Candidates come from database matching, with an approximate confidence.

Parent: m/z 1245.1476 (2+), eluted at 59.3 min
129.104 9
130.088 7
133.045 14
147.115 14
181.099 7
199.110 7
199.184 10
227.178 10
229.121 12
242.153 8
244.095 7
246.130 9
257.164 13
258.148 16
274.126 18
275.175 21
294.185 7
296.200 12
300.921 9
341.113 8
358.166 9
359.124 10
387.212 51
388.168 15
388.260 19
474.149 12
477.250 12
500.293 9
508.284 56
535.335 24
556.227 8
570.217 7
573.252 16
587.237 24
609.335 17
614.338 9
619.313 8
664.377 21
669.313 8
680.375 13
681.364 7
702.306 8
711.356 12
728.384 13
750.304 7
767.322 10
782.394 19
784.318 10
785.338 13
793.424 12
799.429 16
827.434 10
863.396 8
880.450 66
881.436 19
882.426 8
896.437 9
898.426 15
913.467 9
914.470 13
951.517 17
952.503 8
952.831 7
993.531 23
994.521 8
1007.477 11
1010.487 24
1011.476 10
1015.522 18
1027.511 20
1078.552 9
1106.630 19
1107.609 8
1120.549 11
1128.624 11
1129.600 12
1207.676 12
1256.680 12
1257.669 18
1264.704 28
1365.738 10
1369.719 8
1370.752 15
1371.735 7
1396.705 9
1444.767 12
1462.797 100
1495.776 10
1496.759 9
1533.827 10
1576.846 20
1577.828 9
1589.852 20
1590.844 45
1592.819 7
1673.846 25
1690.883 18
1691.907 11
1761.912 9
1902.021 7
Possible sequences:
#1 LIC[+57.0215]LNNANNPTGTLLSEEFLQK, probability 90%
Modified residues: carbamidomethylation on C3
Calculated monoisotopic mass: 2488.2632 Da
Precursor error: +7.0 ppm
Protein: Aminotransferase (RAK27_05955, A0AAW9K0Z6)
Residues: 156-177
Residues the ladder does not order: none
Fragment annotation:
y(1)-H2O: 129.104
y(1)-NH3: 130.088
Imm-C(cam): 133.045
y(1): 147.115
internal-PT-H2O: 181.099
internal-PT: 199.110
a(2): 199.184
b(2): 227.178
internal-LQ: 242.153
internal-IC[+57.0215]-CO: 246.130
y(2)-H2O: 257.164
y(2)-NH3: 258.148
internal-IC[+57.0215]: 274.126
y(2): 275.175
b(3): 387.212
internal-C[+57.0215]LN: 388.168
y(3): 388.260
b(4): 500.293
y(4): 535.335
b(5): 614.338
y(5): 664.377
b(6)-NH3: 711.356
b(6): 728.384
b(7)-NH3: 782.394
y(6): 793.424
b(7): 799.429
y(7): 880.450
b(8)-NH3: 896.437
b(8): 913.467
y(8): 993.531
b(9)-NH3: 1010.487
b(9): 1027.511
y(9): 1106.630
y(10): 1207.676
y(11): 1264.704
y(12): 1365.738
y(13)-H2O: 1444.767
y(13): 1462.797
b(14): 1496.759
y(14): 1576.846
b(15)-NH3: 1592.819
y(15)-NH3: 1673.846
y(15): 1690.883
y(16): 1761.912
Probable second peptide in the scan: MENQTDQFVYIISDSVGETANK [z=2] - y(6) 619.313, y(10) 1007.477, y(13) 1396.705, y(14) 1495.776

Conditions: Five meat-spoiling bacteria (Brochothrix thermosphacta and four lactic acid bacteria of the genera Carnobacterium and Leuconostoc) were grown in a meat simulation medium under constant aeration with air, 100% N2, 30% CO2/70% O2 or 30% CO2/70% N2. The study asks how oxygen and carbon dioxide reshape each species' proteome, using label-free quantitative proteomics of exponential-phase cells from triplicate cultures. The protease here was trypsin. Mass spectrometer Q Exactive HF-X, fragmentation HCD.